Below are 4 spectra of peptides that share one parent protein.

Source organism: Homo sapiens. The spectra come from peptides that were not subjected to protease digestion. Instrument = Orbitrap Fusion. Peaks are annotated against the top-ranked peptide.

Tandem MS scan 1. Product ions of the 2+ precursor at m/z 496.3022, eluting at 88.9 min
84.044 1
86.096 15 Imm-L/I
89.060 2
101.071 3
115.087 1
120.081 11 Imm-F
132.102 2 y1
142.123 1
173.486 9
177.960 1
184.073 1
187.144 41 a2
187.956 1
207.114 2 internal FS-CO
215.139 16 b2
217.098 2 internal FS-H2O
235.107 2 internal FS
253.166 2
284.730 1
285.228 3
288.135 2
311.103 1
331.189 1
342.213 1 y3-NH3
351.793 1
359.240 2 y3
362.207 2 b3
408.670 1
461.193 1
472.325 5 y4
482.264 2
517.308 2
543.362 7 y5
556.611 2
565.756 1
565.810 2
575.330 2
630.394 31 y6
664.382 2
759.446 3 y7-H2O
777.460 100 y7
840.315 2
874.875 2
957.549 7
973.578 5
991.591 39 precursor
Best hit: TLFSALRAL
P(correct): 0.99
Next best: none found

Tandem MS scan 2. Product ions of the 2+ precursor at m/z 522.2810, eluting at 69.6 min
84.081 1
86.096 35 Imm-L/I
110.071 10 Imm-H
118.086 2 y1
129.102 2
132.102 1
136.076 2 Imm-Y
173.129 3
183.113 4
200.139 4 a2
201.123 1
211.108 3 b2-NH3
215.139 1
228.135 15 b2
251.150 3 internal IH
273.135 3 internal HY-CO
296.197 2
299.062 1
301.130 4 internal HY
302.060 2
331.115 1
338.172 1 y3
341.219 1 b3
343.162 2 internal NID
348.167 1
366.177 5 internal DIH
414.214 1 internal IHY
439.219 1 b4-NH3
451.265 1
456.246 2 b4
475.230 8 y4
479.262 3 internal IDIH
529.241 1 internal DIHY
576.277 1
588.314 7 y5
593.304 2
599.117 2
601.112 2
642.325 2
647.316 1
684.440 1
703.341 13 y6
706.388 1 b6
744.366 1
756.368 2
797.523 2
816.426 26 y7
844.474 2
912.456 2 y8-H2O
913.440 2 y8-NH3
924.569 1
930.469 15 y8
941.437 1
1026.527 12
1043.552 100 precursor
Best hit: INIDIHYGV
P(correct): 0.99
Next best: none found

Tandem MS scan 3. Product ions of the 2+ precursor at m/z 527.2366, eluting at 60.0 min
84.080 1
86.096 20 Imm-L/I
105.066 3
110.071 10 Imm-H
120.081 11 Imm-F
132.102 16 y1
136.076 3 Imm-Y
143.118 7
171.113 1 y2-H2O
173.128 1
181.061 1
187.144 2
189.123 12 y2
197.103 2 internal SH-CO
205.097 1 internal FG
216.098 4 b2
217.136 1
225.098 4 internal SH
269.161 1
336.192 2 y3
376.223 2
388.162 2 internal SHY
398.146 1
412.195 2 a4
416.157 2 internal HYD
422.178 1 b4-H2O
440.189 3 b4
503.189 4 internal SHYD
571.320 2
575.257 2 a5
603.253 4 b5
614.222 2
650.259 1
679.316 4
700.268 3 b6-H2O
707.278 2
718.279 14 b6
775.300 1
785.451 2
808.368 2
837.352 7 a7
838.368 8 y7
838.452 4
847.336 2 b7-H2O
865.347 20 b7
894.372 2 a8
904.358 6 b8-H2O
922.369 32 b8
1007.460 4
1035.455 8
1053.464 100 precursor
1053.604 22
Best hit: SQSHYDFGL
P(correct): 0.99
Next best: none found

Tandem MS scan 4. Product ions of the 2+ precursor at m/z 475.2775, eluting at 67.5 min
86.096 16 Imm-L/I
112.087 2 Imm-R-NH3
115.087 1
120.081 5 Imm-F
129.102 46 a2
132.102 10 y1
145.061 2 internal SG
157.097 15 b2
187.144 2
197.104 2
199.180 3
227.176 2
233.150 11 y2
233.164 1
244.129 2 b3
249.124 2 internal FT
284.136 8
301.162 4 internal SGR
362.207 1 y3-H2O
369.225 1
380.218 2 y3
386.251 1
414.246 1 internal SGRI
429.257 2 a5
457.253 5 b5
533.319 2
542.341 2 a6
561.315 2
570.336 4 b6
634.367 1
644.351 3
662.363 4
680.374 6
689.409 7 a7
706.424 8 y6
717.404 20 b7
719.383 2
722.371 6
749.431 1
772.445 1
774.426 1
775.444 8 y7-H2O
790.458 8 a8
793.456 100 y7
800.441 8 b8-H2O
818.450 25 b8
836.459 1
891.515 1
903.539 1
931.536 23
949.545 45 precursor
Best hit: GVSGRIFTI
P(correct): 0.99
Next best: none found

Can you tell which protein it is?
Cytoplasmic dynein 1 heavy chain 1 (DYNC1H1, Q14204).